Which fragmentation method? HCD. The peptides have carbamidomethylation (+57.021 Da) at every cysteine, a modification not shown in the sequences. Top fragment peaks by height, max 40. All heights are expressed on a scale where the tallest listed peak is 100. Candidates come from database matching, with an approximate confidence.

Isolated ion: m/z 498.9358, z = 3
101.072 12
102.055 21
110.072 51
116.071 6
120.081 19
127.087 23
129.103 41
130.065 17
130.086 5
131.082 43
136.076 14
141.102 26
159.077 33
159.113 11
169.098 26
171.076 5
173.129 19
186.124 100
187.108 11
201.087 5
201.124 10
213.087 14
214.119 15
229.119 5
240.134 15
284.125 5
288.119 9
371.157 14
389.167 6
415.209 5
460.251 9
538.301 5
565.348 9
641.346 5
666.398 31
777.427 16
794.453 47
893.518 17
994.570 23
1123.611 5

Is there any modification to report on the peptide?
Modifications to report: none.

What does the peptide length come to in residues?
The peptide has 13 residues.

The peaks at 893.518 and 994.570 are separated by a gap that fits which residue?
Spacing 101.052 -> threonine (T), residue mass 101.048.

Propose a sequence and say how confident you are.
1. NVSAETVQTVRYK, firm

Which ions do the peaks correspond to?
565.348 y4, 666.398 y5, 794.453 y6, 893.518 y7, 994.570 y8, 1123.611 y9, 641.346 y11++, 214.119 b2, 129.103 y1-H2O, 130.086 y1-NH3, 777.427 y6-NH3, 284.125 b3-NH3, 186.124 a2, 288.119 internal SAE, 389.167 internal SAET, 101.072 imm(Q), 102.055 imm(E), 136.076 imm(Y)

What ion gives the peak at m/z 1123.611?
The ion observed at m/z 1123.611 is y9. It represents the last 9 residues (ETVQTVRYK), charge 1+.